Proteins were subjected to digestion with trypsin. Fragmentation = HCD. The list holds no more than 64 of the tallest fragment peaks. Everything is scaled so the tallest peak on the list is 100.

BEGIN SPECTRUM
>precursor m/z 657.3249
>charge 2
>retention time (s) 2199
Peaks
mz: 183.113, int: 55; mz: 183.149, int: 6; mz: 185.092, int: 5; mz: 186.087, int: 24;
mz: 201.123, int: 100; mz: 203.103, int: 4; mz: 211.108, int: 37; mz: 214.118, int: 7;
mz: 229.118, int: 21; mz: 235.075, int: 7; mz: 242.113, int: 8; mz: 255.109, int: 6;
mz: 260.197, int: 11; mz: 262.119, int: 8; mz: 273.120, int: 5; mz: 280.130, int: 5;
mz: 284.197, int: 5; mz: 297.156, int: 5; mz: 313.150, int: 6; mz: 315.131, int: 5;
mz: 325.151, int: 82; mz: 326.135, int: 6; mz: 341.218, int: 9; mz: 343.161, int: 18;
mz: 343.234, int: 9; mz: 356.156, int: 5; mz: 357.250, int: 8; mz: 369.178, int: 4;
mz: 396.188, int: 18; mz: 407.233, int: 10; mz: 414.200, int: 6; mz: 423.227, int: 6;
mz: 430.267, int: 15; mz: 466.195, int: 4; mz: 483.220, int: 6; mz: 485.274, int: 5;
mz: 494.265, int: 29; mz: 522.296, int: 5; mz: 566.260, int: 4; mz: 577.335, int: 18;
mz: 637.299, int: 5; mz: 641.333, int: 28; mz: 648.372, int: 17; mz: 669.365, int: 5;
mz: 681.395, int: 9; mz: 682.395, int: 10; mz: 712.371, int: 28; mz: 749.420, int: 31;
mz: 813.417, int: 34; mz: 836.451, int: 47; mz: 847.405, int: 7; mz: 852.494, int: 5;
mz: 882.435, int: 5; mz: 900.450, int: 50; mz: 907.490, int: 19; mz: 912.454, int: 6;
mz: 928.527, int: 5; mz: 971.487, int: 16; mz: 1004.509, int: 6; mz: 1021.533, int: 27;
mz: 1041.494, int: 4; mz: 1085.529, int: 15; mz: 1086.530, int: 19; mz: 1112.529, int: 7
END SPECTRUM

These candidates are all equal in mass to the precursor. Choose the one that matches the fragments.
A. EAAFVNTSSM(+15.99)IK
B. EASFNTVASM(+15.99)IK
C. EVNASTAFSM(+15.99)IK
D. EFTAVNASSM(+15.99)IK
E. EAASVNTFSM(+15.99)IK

Answer: C
The matched b and y ions number 3 for A, 3 for B, 12 for C, 3 for D and 4 for E.

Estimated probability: 99%
Annotated peaks: 186.09 int NA, 201.12 a2, 211.11 b2-H2O, 214.12 int VN, 229.12 b2, 235.08 int SM(+15.99), 255.11 int NAS-H2O, 260.20 y2, 273.12 int NAS, 325.15 b3-H2O, 326.14 b3-NH3, 343.16 b3, 343.23 y3-CH4SO, 396.19 b4-H2O, 407.23 y3, 414.20 b4, 430.27 y4-CH4SO, 483.22 b5-H2O, 494.27 y4, 577.34 y5-CH4SO, 641.33 y5, 648.37 y6-CH4SO, 712.37 y6, 749.42 y7-CH4SO, 813.42 y7, 836.45 y8-CH4SO, 882.44 y8-H2O, 900.45 y8, 907.49 y9-CH4SO, 971.49 y9, 1021.53 y10-CH4SO, 1085.53 y10, 1086.53 y10 M+1